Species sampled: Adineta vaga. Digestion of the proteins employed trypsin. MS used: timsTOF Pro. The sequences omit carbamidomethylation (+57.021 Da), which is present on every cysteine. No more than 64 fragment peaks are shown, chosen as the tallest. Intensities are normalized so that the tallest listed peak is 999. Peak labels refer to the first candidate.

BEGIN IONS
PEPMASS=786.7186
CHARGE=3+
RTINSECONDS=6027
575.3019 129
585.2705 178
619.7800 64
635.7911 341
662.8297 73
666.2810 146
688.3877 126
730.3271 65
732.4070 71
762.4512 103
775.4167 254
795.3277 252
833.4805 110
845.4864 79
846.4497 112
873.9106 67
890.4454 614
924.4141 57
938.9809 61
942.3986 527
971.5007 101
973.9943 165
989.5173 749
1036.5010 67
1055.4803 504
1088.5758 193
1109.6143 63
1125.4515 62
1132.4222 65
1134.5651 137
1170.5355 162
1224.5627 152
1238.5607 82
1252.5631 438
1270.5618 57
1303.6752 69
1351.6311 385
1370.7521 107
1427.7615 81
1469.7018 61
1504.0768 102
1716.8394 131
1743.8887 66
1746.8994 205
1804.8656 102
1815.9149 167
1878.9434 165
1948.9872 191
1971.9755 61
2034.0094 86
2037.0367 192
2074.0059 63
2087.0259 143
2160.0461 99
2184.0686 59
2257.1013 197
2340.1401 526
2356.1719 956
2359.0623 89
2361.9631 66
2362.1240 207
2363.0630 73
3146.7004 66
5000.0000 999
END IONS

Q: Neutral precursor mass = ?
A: From (m/z − 1.00728) × 3 we get 2357.134 Da.

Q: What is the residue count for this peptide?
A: Its length is 21 residues.

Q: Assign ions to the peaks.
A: {"989.5173": "y9", "890.4454": "y8", "942.3986": "b8", "1055.4803": "b9", "1252.5631": "b11-H2O", "1351.6311": "b12-H2O", "635.7911": "b11++", "775.4167": "y7", "795.3277": "b7", "1088.5758": "y10", "585.2705": "b10++", "666.2810": "b6", "575.3019": "y5", "688.3877": "y6", "971.5007": "y9-H2O", "1303.6752": "y12", "1270.5618": "b11"}

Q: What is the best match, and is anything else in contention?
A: DQHDAVEFLNTVVDSIDEALK (prob. 0.99)

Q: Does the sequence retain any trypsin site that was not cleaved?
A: Missed sites: 0.